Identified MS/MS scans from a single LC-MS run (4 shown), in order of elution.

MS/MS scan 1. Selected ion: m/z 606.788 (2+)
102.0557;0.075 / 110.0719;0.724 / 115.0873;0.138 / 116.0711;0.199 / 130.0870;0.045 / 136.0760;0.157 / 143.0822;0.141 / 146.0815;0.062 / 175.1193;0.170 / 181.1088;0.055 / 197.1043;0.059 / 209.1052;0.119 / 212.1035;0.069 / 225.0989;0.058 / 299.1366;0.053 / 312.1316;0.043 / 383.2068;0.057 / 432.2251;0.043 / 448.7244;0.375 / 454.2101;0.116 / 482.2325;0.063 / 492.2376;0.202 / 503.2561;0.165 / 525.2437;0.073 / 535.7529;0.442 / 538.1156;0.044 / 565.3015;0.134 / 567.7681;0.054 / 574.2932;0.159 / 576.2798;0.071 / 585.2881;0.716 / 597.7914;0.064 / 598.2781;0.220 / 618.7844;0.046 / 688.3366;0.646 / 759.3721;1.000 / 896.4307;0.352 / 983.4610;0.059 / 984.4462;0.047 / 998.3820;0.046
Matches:
1. [Carbamyl]-VSSHANAAQER (0.99)
Peak annotations: 175.1193 -> y1 | 432.2251 -> y3 | 503.2561 -> y4 | 574.2932 -> y5 | 688.3366 -> y6 | 759.3721 -> y7 | 896.4307 -> y8 | 448.7244 -> y8(2+) | 983.4610 -> y9 | 492.2376 -> y9(2+) | 535.7529 -> y10(2+) | 143.0822 -> b1 | 454.2101 -> b4 | 525.2437 -> b5 | 212.1035 -> b2-18 | 299.1366 -> b3-18 | 115.0873 -> a1 | 597.7914 -> prec-18(2+) | 598.2781 -> prec-17(2+) | 181.1088 -> internal HA-28 | 197.1043 -> internal SH-28 | 209.1052 -> internal HA | 225.0989 -> internal SH | 312.1316 -> internal SSH | 102.0557 -> imm. E | 110.0719 -> imm. H

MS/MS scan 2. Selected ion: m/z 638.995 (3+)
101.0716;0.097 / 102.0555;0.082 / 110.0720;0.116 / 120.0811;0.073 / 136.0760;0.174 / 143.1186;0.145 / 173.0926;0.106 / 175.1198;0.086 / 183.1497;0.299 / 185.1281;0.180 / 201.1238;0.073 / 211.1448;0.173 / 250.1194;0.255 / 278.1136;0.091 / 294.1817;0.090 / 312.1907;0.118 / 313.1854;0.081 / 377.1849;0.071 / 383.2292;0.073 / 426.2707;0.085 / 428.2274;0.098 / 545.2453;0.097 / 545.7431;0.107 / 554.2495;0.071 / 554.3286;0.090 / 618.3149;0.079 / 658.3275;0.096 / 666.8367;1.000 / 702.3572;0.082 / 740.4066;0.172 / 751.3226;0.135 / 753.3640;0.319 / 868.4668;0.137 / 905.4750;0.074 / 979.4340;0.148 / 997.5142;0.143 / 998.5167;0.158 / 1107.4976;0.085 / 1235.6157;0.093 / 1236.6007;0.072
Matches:
1. AEPLTAPPTNGLPHTQDR (0.90)
Peak annotations: 175.1198 -> y1 | 753.3640 -> y6 | 377.1849 -> y6(2+) | 1235.6157 -> y11 | 618.3149 -> y11(2+) | 666.8367 -> y12(2+) | 702.3572 -> y13(2+) | 658.3275 -> y12-17(2+) | 173.0926 -> a2 | 294.1817 -> internal PLT-18 | 312.1907 -> internal PLT | 383.2292 -> internal PLTA | 101.0716 -> imm. Q | 102.0555 -> imm. E | 110.0720 -> imm. H

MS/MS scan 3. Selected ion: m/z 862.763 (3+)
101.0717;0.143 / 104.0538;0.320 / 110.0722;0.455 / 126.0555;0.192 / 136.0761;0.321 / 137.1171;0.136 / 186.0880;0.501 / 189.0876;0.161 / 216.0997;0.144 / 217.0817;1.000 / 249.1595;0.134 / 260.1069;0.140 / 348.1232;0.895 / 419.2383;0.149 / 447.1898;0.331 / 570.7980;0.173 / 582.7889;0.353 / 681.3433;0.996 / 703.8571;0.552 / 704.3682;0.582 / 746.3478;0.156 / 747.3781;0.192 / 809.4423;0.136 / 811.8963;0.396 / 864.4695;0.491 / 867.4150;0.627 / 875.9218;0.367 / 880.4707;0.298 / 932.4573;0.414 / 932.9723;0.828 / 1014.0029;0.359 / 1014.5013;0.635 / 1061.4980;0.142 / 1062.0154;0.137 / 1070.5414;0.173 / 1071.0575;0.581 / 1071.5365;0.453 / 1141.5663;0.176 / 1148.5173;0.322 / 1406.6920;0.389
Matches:
1. SEMVLYIQSEPVSQDAKPTGHNR (0.99)
Peak annotations: 681.3433 -> y6 | 809.4423 -> y7 | 880.4707 -> y8 | 1406.6920 -> y13 | 703.8571 -> y13(2+) | 811.8963 -> y15(2+) | 875.9218 -> y16(2+) | 932.4573 -> y17(2+) | 1014.0029 -> y18(2+) | 1070.5414 -> y19(2+) | 217.0817 -> b2 | 348.1232 -> b3 | 447.1898 -> b4 | 867.4150 -> y16-17(2+) | 1062.0154 -> y19-17(2+) | 189.0876 -> a2 | 216.0997 -> internal QS | 101.0717 -> imm. Q | 104.0538 -> imm. M | 110.0722 -> imm. H | 136.0761 -> imm. Y | 1014.5013 -> y18(2+) M+1

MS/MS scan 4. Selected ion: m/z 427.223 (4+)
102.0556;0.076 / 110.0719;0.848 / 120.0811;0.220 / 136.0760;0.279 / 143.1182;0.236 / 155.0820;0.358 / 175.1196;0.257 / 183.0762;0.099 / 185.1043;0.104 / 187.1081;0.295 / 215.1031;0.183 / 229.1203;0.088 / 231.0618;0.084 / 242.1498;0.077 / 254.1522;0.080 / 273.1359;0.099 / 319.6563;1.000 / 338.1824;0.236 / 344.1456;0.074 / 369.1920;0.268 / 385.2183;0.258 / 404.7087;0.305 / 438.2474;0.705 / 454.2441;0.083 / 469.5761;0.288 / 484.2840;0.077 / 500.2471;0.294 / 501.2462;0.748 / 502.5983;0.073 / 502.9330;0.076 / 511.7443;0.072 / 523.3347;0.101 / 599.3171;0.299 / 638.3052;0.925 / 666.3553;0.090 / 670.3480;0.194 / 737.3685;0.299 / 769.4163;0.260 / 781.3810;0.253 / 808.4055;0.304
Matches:
1. EAVRLDDVAVHYYR (0.99)
Peak annotations: 175.1196 -> y1 | 338.1824 -> y2 | 501.2462 -> y3 | 638.3052 -> y4 | 319.6563 -> y4(2+) | 737.3685 -> y5 | 369.1920 -> y5(2+) | 808.4055 -> y6 | 404.7087 -> y6(2+) | 454.2441 -> y7(2+) | 469.5761 -> y11(3+) | 502.5983 -> y12(3+) | 183.0762 -> b2-18 | 438.2474 -> b4-18 | 666.3553 -> b6-18 | 781.3810 -> b7-18 | 102.0556 -> a1 | 187.1081 -> internal DV-28 | 215.1031 -> internal DV | 229.1203 -> internal LD | 231.0618 -> internal DD | 344.1456 -> internal LDD | 385.2183 -> internal RLD | 500.2471 -> internal RLDD | 110.0719 -> imm. H | 136.0760 -> imm. Y | 502.9330 -> y12(3+) M+1

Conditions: Sample origin: Homo sapiens. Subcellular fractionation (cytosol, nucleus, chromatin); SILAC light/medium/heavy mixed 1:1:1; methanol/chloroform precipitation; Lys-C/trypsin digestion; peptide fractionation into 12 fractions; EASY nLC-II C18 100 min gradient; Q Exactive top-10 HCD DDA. Peptides were produced with trypsin as the protease. Fragmented using HCD.